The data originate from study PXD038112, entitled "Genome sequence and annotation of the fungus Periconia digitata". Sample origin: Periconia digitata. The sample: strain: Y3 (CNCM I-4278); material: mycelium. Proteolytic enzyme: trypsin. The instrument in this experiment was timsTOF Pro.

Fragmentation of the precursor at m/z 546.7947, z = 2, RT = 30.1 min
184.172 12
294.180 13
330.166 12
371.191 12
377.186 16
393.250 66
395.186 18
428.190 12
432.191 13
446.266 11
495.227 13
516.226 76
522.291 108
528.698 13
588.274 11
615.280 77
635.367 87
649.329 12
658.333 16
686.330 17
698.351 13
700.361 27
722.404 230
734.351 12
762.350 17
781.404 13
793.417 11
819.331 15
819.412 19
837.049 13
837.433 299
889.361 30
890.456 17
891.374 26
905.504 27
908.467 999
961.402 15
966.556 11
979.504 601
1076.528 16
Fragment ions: {"y2": 294.180, "y3": 393.250, "y4": 522.291, "y5": 635.367, "y6": 722.404, "y7": 837.433, "y8": 908.467, "y9": 979.504, "b4": 371.191, "y7-18": 819.412, "y8-18": 890.456, "b8-18": 781.404, "internal SLE": 330.166}
Putative peptide: LAADSLEVFK
Match probability: 99%
PTMs: none | Calculated monoisotopic mass: 1091.5863 Da | Species: Periconia digitata | Peptide ends: one end was not made by the enzyme | Order not shown by the fragments: F9-K10